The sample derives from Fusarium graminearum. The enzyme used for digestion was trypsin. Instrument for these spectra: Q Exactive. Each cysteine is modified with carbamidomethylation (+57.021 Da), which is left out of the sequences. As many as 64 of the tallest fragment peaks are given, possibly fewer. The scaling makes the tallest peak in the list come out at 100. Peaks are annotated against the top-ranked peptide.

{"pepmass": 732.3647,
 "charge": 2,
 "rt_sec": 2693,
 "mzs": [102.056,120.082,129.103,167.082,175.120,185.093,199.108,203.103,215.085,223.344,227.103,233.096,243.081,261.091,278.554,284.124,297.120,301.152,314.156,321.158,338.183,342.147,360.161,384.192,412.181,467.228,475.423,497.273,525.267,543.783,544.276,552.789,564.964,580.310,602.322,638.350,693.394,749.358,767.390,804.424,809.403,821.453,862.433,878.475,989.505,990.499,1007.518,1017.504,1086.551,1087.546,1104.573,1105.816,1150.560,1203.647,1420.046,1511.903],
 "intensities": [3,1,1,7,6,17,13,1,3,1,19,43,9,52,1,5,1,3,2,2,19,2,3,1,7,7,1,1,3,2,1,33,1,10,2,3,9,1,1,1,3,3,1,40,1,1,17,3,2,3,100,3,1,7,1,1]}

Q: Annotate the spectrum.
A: 175.120 is y1; 338.183 is y2; 467.228 is y3; 580.310 is y4; 693.394 is y5; 821.453 is y6; 878.475 is y7; 1007.518 is y8; 1104.573 is y9; 552.789 is y9^2+; 1203.647 is y10; 602.322 is y10^2+; 261.091 is b2; 360.161 is b3; 321.158 is y2-17; 804.424 is y6-17; 989.505 is y8-18; 990.499 is y8-17; 1086.551 is y9-18; 1087.546 is y9-17; 543.783 is y9-18^2+; 544.276 is y9-17^2+; 243.081 is b2-18; 342.147 is b3-18; 102.056 is a1; 233.096 is a2; 199.108 is int(PE-28); 227.103 is int(PE); 284.124 is int(PEG); 412.181 is int(PEGQ); 525.267 is int(PEGQL); 638.350 is int(PEGQLL)

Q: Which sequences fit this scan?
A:
1) EMVPEGQLLEYR [near certain, 99%]

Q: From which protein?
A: NAD dependent epimerase/dehydratase (FUG_LOCUS170334, A0A4E9E6S6, Gibberella zeae), residues 188 to 199.